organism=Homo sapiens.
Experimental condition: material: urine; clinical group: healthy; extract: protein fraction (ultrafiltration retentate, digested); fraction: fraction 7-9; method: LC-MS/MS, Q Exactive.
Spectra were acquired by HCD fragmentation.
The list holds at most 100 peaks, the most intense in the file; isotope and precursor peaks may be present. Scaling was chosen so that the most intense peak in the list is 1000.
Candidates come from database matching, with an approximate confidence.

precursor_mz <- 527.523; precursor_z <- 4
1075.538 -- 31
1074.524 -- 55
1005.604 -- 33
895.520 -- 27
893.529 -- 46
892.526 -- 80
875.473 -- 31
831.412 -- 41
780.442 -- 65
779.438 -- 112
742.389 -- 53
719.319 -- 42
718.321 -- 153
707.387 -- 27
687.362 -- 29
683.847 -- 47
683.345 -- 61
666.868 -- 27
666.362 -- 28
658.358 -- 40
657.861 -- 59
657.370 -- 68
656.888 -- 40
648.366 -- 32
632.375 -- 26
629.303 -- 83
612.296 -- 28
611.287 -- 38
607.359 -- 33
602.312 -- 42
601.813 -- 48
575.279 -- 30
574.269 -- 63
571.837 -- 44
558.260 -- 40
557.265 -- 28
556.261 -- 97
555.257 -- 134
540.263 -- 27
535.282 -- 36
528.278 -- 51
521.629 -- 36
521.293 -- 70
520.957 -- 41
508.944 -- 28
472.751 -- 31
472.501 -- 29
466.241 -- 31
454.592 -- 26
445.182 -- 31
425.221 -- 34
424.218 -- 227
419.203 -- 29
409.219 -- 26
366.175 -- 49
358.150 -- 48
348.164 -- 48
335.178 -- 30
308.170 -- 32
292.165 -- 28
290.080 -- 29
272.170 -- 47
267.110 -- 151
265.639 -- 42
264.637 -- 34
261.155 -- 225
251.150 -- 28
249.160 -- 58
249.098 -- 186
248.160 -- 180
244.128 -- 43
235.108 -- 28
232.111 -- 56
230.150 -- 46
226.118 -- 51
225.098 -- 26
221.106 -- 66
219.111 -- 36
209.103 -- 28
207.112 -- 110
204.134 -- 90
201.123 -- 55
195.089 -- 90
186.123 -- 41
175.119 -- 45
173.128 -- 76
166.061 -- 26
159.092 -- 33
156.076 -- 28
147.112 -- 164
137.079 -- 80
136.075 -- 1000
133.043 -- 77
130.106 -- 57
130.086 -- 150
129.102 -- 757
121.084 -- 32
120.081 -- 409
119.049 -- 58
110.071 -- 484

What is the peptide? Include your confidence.
YGHSLALYKDKIYMYGGK
Posterior probability: 99%

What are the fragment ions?
110.071 = H immonium; 129.102 = y1-H2O; 130.086 = y1-NH3; 130.106 = y1-H2O 13C; 136.075 = Y immonium; 137.079 = Y immonium 13C; 147.112 = y1; 173.128 = internal SL-CO; 186.123 = y2-H2O; 195.089 = internal GH; 201.123 = internal SL; 204.134 = y2; 225.098 = internal HS; 244.128 = y3-NH3; 261.155 = y3; 292.165 = internal YK; 358.150 = b3; 409.219 = internal HSLA; 424.218 = y4; 425.221 = y4 13C; 445.182 = b4; 472.501 = y16++++; 472.751 = y16++++ 13C; 535.282 = internal YKDK; 555.257 = y5; 556.261 = y5 13C; 557.265 = y5 13C2; 558.260 = b5; 601.813 = y10++; 602.312 = y10++ 13C; 611.287 = b6-H2O; 612.296 = b6-H2O 13C; 629.303 = b6; 683.345 = y11++; 683.847 = y11++ 13C; 718.321 = y6; 719.319 = y6 13C; 742.389 = b7; 831.412 = y7; 1074.524 = y9
Likely co-fragmented peptide: EHVAHLLFLRDTK (3+), giving 248.160 = y2; 267.110 = b2; 366.175 = b3; 574.269 = b5; 632.375 = y5; 779.438 = y6; 892.526 = y7; 1005.604 = y8